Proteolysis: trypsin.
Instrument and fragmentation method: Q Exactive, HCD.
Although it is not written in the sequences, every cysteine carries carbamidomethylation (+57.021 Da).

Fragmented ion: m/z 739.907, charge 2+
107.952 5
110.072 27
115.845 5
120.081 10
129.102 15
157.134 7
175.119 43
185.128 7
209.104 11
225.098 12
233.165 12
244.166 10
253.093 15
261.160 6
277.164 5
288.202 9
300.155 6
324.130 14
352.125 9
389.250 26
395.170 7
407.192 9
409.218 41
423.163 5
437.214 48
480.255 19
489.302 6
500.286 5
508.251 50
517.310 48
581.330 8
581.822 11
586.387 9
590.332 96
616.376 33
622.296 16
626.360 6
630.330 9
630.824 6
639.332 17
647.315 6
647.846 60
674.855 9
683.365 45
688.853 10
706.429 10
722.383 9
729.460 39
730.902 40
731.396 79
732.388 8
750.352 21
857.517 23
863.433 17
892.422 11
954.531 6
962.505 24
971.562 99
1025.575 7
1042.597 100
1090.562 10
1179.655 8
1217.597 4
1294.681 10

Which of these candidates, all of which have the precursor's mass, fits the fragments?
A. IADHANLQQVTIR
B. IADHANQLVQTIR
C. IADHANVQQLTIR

Candidate B.

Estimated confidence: 0.99
What each peak is: 110.072: H immonium; 157.134: a2; 175.119: y1; 185.128: b2; 209.104: int. HA; 225.098: int. DH-CO; 253.093: int. DH; 288.202: y2; 300.155: b3; 324.130: int. ADH; 389.250: y3; 395.170: int. ADHA; 409.218: a4; 437.214: b4; 480.255: a5; 500.286: y4-NH3; 508.251: b5; 517.310: y4; 581.330: y10-H2O 2+; 581.822: y10-NH3 2+; 590.332: y10 2+; 616.376: y5; 622.296: b6; 639.332: y11-NH3 2+; 647.846: y11 2+; 674.855: y12-NH3 2+; 683.365: y12 2+; 729.460: y6; 730.902: prec-H2O 2+; 731.396: prec-NH3 2+; 750.352: b7; 857.517: y7; 863.433: b8; 954.531: y8-NH3; 962.505: b9; 971.562: y8; 1025.575: y9-NH3; 1042.597: y9; 1090.562: b10; 1179.655: y10; 1294.681: y11